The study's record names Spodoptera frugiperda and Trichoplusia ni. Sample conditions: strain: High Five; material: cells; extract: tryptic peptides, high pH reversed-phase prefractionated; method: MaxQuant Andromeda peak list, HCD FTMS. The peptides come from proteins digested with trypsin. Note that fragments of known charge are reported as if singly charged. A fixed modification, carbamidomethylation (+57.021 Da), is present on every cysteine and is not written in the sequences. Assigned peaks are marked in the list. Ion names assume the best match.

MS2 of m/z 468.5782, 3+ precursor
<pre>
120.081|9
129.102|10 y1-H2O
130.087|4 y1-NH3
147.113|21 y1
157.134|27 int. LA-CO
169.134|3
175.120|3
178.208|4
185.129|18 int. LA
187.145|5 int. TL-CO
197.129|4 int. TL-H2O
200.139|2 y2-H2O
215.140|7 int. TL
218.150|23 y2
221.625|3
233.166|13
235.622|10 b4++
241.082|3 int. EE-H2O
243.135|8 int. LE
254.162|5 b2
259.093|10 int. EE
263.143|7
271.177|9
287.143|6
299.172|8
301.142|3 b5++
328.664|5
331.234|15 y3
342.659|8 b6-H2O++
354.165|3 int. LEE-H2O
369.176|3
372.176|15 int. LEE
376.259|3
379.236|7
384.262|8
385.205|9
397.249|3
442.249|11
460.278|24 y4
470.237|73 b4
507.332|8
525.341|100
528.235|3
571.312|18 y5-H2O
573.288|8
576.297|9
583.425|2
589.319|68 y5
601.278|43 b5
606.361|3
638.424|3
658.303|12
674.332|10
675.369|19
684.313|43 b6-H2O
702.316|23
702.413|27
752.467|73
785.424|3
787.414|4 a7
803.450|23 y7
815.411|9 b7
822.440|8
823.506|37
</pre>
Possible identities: {"PRSEMTLEELAK": "very strong"}
Modifications: none; Precursor error: +0.1 ppm; Share of listed intensity explained: 52%; Bonds covered: 8 of 11; Organism: Spodoptera frugiperda; Order taken from the database: P1-R2, S3-E4, T6-L7